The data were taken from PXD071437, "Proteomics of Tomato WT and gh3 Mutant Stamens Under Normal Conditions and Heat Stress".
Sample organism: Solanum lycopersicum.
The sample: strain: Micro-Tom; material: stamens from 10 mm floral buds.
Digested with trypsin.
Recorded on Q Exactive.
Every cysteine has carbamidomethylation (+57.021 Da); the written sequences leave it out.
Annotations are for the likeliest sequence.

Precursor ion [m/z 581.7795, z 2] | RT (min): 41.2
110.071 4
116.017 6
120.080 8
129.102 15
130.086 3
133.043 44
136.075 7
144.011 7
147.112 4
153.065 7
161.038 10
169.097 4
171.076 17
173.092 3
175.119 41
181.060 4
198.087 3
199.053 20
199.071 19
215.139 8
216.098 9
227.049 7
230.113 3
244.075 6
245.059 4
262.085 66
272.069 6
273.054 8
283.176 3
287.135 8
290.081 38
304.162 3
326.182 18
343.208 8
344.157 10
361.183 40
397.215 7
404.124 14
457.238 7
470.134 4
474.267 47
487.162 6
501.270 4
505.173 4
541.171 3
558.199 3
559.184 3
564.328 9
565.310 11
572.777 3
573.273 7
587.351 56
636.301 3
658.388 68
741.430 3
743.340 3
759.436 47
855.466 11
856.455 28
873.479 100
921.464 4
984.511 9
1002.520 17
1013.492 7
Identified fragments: {"y1 +R": 175.12, "y2 +E": 304.16, "y3 +G": 361.18, "y4 +L": 474.27, "y5 +L": 587.35, "y6 +A": 658.39, "y7 +T": 759.44, "y8 +N": 873.48, "y9 +E": 1002.52, "b2 +CE": 290.08, "b3 +N": 404.12, "b4 +T": 505.17, "y2-NH3": 287.14, "y3-NH3": 344.16, "y4-NH3": 457.24, "y7-H2O": 741.43, "y8-H2O": 855.47, "y8-NH3": 856.46, "y9-H2O": 984.51, "b2-H2O": 272.07, "b4-H2O": 487.16, "b5-H2O": 558.20, "b5-NH3": 559.18, "a1": 133.04, "a2": 262.09, "p-H2O 2+": 572.78, "p-NH3 2+": 573.27, "int TA": 173.09, "int NT-H2O": 198.09, "int NT": 216.10}
Proposed peptide: CENTALLGER - 99%
PTMs: only the fixed ones
Monoisotopic mass: 1161.5448 Da
Share of listed intensity explained: 74%
From protein: Pyruvate kinase (LOC101265671, A0A3Q7EDU1)
Protein positions: 196-205
Taxon: Solanum lycopersicum
Observed mass: 1161.544 Da
Residues whose order the peaks leave open: none